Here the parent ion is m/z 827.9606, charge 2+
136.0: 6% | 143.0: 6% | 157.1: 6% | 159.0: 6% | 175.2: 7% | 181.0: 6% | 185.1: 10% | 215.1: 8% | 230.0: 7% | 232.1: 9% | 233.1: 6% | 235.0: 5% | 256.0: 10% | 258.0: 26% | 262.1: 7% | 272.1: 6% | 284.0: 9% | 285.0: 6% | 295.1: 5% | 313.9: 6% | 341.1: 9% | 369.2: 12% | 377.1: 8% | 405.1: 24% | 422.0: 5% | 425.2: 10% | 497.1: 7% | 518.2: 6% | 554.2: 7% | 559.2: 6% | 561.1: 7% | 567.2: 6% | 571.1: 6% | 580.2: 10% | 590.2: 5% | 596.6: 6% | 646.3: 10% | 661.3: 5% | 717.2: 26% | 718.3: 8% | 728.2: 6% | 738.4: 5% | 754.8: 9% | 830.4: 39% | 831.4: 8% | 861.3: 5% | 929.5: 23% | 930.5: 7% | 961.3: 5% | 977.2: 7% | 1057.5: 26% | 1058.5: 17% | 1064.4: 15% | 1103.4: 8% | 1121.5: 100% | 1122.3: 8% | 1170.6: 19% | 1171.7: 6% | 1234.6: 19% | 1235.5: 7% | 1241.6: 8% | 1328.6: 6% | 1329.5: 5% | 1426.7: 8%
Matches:
* AASPSALQVLASVLDGR - 99%
Mods: none | Theoretical neutral mass: 1653.9050 Da | Cleavages seen: 13 of 16 | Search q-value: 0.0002 | Measured neutral mass: 1653.907 Da | Stretches of unproven order: V13-D15
Peaks accounted for:
143.0  b(2)
157.1  y(1)-H2O
175.2  y(1)
215.1  y(2)-NH3
230.0  b(3)
232.1  y(2)
559.2  y(5)
580.2  b(7)-H2O
646.3  y(6)
717.2  y(7)
718.3  y(7) isotope
830.4  y(8)
831.4  y(8) isotope
929.5  y(9)
930.5  y(9) isotope
1057.5  y(10)
1058.5  y(10) isotope
1170.6  y(11)
1171.7  y(11) isotope
1241.6  y(12)
1328.6  y(13)
1329.5  y(13) isotope

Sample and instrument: The digesting enzyme was trypsin. The experiment used HCD for fragmentation. MS2 resolution: low (0.5 m/z tolerance).